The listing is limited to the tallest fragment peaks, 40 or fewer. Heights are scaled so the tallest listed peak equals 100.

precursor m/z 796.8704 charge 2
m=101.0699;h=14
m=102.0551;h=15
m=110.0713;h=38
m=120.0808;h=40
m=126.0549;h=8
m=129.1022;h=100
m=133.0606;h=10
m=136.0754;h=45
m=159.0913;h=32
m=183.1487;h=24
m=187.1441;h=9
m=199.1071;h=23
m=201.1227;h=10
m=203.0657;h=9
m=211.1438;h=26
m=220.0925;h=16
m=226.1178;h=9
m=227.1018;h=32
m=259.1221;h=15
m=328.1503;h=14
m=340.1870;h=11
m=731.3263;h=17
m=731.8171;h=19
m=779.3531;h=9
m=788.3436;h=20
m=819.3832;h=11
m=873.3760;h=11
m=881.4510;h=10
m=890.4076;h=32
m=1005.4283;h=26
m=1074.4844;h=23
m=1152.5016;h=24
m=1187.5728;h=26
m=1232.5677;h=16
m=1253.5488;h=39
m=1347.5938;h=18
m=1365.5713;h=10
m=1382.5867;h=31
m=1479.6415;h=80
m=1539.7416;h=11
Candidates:
#1 LPETFDAREQWSN, probability 99%
Formula: C70H101N19O24; Precursor mass error: -0.3 ppm; Backbone bonds with an ion: 10 of 12; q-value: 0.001; Organism: Mus musculus
Labelled peaks:
Imm-Q: 101.0699
Imm-E: 102.0551
Imm-F: 120.0808
y1: 133.0606
Imm-W: 159.0913
a2: 183.1487
internal PE-CO: 199.1071
y2-NH3: 203.0657
b2: 211.1438
y2: 220.0925
internal PE: 227.1018
internal PET: 328.1503
b3: 340.1870
y12-H2O++: 731.3263
y12-NH3++: 731.8171
parent-NH3++: 788.3436
y6: 819.3832
y7-NH3: 873.3760
y7: 890.4076
y8: 1005.4283
y9: 1152.5016
b10: 1187.5728
y10: 1253.5488
y11-NH3: 1365.5713
y11: 1382.5867
y12: 1479.6415

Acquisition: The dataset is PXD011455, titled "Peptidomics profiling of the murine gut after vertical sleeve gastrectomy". Sample origin: Mus musculus. The sample: extract: 80% acetonitrile supernatant, HLB solid phase extraction, reduced and alkylated peptides. Protease treatment was omitted before the peptides were measured. Recorded on Q Exactive.